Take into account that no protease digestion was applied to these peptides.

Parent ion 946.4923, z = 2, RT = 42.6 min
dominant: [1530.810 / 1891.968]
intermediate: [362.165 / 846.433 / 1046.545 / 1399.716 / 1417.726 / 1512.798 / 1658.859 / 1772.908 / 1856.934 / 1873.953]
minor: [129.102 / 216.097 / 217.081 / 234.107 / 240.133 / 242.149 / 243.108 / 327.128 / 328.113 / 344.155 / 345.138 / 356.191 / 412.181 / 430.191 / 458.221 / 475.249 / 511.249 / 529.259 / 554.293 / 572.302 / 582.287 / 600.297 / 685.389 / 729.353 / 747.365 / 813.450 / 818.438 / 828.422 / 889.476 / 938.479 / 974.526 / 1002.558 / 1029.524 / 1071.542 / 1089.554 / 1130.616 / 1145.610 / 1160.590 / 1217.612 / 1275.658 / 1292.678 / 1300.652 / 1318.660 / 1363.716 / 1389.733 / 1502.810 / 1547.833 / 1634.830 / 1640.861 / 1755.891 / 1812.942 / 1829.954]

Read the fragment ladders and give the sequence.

Precursor: m/z 946.4923; charge: 2+; neutral mass: 1890.970 Da.

Starting from water plus a proton (19.018), the y series reads from the C-terminus:
y2 234.107: +215.089 = perhaps N + T, or Q + S (order unknown)
y3 362.165: +128.058 = Q
y4 475.249: +113.084 = L/I
y 1046.545: +571.296 = residues not identified by this step
y 1145.610: +99.065 = V
y 1292.678: +147.068 = F
y 1363.716: +71.038 = A
y 1634.830: +271.114 = perhaps D + R (order unknown)
From the final y ion to the whole peptide (MH+): 257.15 = perhaps E + K, or R + T (order unknown)

The b series is read from the N-terminus and starts from a proton (1.007):
b 430.191: +429.184 = residues not identified by this step
b 529.259: +99.068 = V
b 600.297: +71.038 = A
b 747.365: +147.068 = F
b 846.433: +99.068 = V
b 974.526: +128.093 = K
b 1089.554: +115.028 = D
b 1217.612: +128.058 = Q
b 1318.660: +101.048 = T
b 1417.726: +99.066 = V
b 1530.810: +113.084 = L/I
b 1658.859: +128.049 = Q
b 1772.908: +114.049 = N
From the final b ion to the whole peptide (MH+ minus water): 101.06 = T

Given the precursor mass, the b ion at 430.191 and the y ion at 1634.830 break bonds that are 172.04 apart: perhaps D + G (order unknown)

Result: [gap 257.15][gap 172.04]VAFVKDQTVLQNT, incomplete where a mass is shown. Mass does not tell L from I, so L stands for either.

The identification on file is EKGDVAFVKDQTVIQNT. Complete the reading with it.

EK accounts for the 257.15 gap (calc. 257.138).
GD accounts for the 172.04 gap (calc. 172.048).
Peptide mass: 1890.969 Da (calculated).

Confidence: confident
Peaks accounted for: {"precursor": 1891.968, "b14": 1530.810, "b13": 1417.726, "b15": 1658.859, "b16": 1772.908, "b13-H2O": 1399.716, "b8": 846.433, "b14-H2O": 1512.798, "y3": 362.165, "y9": 1046.545, "y12": 1363.716, "y11": 1292.678, "y3-H2O": 344.155, "b12": 1318.660, "b7": 747.365, "b2-H2O": 240.133, "b16-NH3": 1755.891, "y10": 1145.610, "a13": 1389.733, "internal IQ": 242.149, "b15-H2O": 1640.861, "b12-H2O": 1300.652, "a14": 1502.810, "y4": 475.249, "b8-H2O": 828.422, "y2": 234.107, "b6": 600.297, "b11": 1217.612, "y3-NH3": 345.138, "b4": 430.191, "a6": 572.302, "y15": 1634.830, "b10": 1089.554, "b5": 529.259, "b9": 974.526, "b5-H2O": 511.249, "b6-H2O": 582.287, "b7-H2O": 729.353, "b4-H2O": 412.181, "a8": 818.438, "y2-H2O": 216.097, "y4-NH3": 458.221, "internal QN": 243.108, "y11-NH3": 1275.658, "y2-NH3": 217.081, "internal IQN": 356.191, "y9-NH3": 1029.524, "b10-H2O": 1071.542}